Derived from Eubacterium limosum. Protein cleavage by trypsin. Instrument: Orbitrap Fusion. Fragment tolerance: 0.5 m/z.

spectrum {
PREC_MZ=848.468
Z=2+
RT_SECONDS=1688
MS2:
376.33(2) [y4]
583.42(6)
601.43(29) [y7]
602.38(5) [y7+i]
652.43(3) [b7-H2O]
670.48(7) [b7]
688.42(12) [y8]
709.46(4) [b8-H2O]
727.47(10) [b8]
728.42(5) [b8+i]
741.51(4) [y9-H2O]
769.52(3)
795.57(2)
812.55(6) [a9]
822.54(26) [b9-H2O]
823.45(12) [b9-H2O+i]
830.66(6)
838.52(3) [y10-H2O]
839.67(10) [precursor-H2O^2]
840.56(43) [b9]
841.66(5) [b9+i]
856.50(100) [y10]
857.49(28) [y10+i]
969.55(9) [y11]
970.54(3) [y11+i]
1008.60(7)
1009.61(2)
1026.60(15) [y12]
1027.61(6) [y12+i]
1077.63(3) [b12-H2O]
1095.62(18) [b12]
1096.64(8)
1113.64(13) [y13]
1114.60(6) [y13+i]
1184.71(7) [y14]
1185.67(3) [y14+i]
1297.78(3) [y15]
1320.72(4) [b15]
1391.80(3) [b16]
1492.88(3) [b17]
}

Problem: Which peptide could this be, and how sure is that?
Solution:
  EAVVLASGLPASPGAATGK, probability 0.99

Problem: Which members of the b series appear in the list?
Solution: b7, b8, b9, b12, b15, b16 and b17.

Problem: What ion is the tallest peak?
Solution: m/z 856.50: y10, the last 10 residues (PASPGAATGK), charge 1+.